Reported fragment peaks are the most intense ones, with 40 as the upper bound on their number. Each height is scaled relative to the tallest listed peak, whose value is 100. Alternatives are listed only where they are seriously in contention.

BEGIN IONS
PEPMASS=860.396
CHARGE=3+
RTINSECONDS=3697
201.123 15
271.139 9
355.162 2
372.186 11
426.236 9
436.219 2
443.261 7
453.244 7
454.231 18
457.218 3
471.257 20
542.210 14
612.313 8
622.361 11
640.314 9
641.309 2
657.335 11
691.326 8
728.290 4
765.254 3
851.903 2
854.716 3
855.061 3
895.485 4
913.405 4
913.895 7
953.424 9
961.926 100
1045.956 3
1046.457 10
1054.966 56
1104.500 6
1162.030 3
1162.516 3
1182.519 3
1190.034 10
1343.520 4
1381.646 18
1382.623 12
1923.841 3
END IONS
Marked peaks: [(622.36, "y5"), (895.49, "y8 +ATT"), (1381.65, "y12"), (691.33, "y12++"), (913.41, "y16++"), (961.93, "y17++ +P"), (1054.97, "y18++ +W"), (1104.50, "y19++ +V"), (1190.03, "y21++ +GN"), (201.12, "b2 +SL"), (372.19, "b4 +GN"), (471.26, "b5 +V"), (657.34, "b6 +W"), (1045.96, "y18-H2O++"), (1046.46, "y18-NH3++"), (355.16, "b4-NH3"), (453.24, "b5-H2O"), (454.23, "b5-NH3"), (640.31, "b6-NH3"), (443.26, "a5"), (854.72, "parent-NH3+++"), (271.14, "internal GNV"), (457.22, "internal GNVW"), (542.21, "internal PGEEE")]
Peptide call: SLGNVWPGEEEPC[Carbamidomethyl]NDATTPSYKK - probable, 90%
Theoretical neutral mass: 2578.1646 Da; Protein: BEN domain-containing protein 3 (BEND3, Q5T5X7); Organism: Homo sapiens; Residues whose order the peaks leave open: S1-L2, G3-N4, G8-E11, P12-D15, A16-T18, P19-K23

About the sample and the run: Sample organism: Homo sapiens. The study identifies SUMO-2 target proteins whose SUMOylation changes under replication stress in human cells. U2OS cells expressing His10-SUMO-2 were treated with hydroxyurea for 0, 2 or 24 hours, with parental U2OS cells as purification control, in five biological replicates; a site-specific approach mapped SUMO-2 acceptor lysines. Recorded for this sample: strain: U2OS; treatment: hydroxyurea; time: 24 h; extract: His10-SUMO-2 conjugate purification (denaturing). Protease used: trypsin. Fragmentation technique: HCD.